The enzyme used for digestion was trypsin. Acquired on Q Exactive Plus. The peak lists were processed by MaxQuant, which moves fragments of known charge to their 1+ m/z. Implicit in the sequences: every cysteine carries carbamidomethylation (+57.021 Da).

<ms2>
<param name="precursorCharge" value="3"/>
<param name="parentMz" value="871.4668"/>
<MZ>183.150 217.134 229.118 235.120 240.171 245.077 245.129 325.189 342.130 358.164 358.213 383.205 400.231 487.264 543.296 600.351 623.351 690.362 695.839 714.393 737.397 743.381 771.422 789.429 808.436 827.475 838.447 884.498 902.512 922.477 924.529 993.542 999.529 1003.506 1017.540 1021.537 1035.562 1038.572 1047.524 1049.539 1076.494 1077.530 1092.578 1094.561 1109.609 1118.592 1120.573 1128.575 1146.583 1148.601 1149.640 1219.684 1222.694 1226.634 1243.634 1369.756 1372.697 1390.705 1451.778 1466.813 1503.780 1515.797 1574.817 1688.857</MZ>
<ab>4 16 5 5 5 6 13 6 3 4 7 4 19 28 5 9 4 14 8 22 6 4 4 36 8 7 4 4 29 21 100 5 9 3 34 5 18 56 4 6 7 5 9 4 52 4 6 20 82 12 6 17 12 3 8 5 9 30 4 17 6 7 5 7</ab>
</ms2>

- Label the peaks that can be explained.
  400.231 = y3, 487.264 = y4, 600.351 = y5, 714.393 = y6, 827.475 = y7, 924.529 = y8, 1038.572 = y9, 1109.609 = y10, 1222.694 = y11, 1369.756 = y12, 1466.813 = y13, 235.120 = b2, 217.134 = b4++, 690.362 = b6, 789.429 = b7, 902.512 = b8, 1017.540 = b9, 1146.583 = b10, 1243.634 = b11, 1390.705 = b12, 1503.780 = b13, 1574.817 = b14, 1688.857 = b15, 383.205 = y3-NH3, 1021.537 = y9-NH3, 1092.578 = y10-NH3, 771.422 = b7-H2O, 884.498 = b8-H2O, 999.529 = b9-H2O, 1128.575 = b10-H2O, 1372.697 = b12-H2O, 1118.592 = a10, 229.118 = int. VE, 245.077 = int. DE, 245.129 = int. PF, 325.189 = int. NPL, 342.130 = int. DEP, 358.164 = int. LDE, 358.213 = int. PFI, 543.296 = int. PFIAN

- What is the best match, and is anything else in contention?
  HPVVEQVLDEPFIANPLNLSPQR
Certainty: 0.99
Could also be: nothing close

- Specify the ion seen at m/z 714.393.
  The peak at m/z 714.393 is assigned to y6, which represents the last 6 residues (NLSPQR), charge 1+.

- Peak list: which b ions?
  b2, b4, b6, b7, b8, b9, b10, b11, b12, b13, b14 and b15.

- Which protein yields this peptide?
  DNA mismatch repair protein MutS (mutS, A0A7H8UEJ1), residues 585 to 607.